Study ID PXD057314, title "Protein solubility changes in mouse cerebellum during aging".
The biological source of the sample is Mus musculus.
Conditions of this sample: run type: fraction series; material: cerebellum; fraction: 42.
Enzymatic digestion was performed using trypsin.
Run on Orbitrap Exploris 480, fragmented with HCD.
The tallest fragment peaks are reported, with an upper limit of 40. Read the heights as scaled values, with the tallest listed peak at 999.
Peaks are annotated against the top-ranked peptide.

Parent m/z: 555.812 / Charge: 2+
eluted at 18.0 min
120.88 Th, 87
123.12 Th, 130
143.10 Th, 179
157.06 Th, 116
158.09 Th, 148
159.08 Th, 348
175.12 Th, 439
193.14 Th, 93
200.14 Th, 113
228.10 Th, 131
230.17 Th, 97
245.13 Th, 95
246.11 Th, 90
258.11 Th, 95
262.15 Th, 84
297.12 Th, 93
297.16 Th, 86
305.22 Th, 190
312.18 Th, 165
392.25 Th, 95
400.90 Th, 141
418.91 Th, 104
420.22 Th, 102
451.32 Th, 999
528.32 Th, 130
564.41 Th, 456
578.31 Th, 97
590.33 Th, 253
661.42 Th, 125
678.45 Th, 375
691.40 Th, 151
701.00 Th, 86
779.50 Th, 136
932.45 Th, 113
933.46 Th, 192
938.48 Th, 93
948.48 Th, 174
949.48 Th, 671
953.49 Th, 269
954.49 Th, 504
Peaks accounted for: y1 +R at 175.12; y2 +S at 262.15; y4 +AS at 420.22; y6 +GL at 590.33; b1 +[+304.2071]-S at 392.25; b3 +EG at 578.31; b4 +L at 691.40; y1-NH3 at 158.09; y2-NH3 at 245.13; whole tag at 305.22
Likeliest peptide: [+304.2071]-SEGLASSR, probability 99%
Elemental formula: C39[13C]7H80N12[15N]2O17
Bond coverage: 6 of 7
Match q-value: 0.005
Organism: Mus musculus